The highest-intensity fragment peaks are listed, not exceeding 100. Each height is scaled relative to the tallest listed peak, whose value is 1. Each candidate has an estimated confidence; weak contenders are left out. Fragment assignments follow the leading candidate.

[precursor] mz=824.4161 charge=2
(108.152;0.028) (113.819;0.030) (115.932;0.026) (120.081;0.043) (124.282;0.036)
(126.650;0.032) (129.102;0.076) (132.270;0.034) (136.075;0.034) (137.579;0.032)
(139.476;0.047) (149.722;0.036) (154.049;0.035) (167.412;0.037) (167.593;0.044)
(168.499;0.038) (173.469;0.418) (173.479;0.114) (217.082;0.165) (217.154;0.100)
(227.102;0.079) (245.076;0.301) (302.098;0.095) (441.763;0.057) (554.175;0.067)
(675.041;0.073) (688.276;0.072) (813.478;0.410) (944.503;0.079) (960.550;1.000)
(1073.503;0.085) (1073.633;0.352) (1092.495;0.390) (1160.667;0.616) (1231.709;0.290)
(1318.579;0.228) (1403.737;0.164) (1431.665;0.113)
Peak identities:
y2 +VV: 217.154
y7: 813.478
y8 +F: 960.550
y9 +L: 1073.633
y10 +S: 1160.667
y11 +A: 1231.709
y13 +GD: 1403.737
b2 +DE: 245.076
b3 +G: 302.098
b7: 688.276
b10 +FTR: 1092.495
b12 +PE: 1318.579
b13 +I: 1431.665
a2: 217.082
internal PE: 227.102
immonium F: 120.081
Match: DEGDASLFTRPEIVV
Chance of being right: 99%
PTMs: none
Elemental formula: C72H114N18O26
Theoretical neutral mass: 1646.8152 Da
Error: +1.5 ppm
Cleavages seen: 10 of 14
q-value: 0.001
Species: Homo sapiens

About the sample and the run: The sample was prepared from Homo sapiens. Recorded for this sample: material: B lymphoblastoid cells (EBV-transformed), HLA-DQ8 immunopurified peptides; extract: anti-HLA-DQ immunoaffinity, acid elution. Measurement was carried out with no protease digestion. Acquired on Orbitrap Fusion.